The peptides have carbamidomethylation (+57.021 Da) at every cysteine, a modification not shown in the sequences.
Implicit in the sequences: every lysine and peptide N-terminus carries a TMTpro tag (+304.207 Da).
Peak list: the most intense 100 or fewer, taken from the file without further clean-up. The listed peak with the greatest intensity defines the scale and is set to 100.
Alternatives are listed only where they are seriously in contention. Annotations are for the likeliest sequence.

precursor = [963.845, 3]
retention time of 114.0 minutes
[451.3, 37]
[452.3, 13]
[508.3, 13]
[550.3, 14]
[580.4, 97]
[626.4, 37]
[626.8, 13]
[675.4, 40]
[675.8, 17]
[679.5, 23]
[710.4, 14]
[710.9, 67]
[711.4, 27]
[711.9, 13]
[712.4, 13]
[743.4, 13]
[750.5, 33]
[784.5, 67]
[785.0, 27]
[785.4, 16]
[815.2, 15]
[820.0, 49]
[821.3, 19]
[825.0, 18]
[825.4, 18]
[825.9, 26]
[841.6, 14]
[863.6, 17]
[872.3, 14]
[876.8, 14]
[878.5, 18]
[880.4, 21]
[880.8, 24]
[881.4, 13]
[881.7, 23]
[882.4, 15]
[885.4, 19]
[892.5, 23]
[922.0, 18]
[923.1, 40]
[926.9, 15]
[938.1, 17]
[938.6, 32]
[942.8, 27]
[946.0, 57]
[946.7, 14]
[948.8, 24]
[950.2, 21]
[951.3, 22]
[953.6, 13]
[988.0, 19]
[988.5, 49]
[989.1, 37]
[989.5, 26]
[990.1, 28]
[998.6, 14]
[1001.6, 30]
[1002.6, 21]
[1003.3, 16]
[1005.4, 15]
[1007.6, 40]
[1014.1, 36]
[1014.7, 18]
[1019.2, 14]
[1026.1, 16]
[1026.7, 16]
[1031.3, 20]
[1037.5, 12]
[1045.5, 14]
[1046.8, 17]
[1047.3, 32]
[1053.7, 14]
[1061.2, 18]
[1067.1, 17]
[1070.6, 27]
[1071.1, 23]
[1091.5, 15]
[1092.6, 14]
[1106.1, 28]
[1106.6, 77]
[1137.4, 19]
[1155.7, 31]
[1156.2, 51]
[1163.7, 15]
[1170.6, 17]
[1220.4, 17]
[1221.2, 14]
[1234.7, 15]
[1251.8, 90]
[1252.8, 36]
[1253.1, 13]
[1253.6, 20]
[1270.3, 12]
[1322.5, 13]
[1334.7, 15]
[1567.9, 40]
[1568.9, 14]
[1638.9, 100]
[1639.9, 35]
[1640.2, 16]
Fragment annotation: 451.3 = y1, 452.3 = y1 isotope, 580.4 = y2, 626.4 = y8++, 679.5 = y3, 710.9 = b10++, 750.5 = y4, 784.5 = b11++, 820.0 = b12++, 863.6 = y5, 878.5 = b5, 892.5 = y13++, 1007.6 = b6, 1014.1 = b15++, 1026.7 = y6, 1070.6 = b16++, 1106.1 = b17++, 1106.6 = b7, 1155.7 = b18++, 1220.4 = b19++, 1234.7 = y8-NH3, 1251.8 = y8, 1252.8 = y8 isotope, 1567.9 = b11, 1568.9 = b11 isotope, 1638.9 = b12, 1639.9 = b12 isotope
Plausible peptides: {"DMDLVEVNEAFAPQYLAVEK": "confident"}
Theoretical neutral mass: 2888.5127 Da | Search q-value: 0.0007

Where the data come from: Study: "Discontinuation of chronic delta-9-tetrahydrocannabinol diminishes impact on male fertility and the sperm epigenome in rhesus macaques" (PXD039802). organism=Macaca mulatta. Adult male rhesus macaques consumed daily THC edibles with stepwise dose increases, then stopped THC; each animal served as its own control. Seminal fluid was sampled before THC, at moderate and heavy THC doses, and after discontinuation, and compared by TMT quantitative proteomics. Peptides were generated by digestion with trypsin. Which instrument? Orbitrap Fusion. Expect fragment mass errors of up to 0.5 m/z.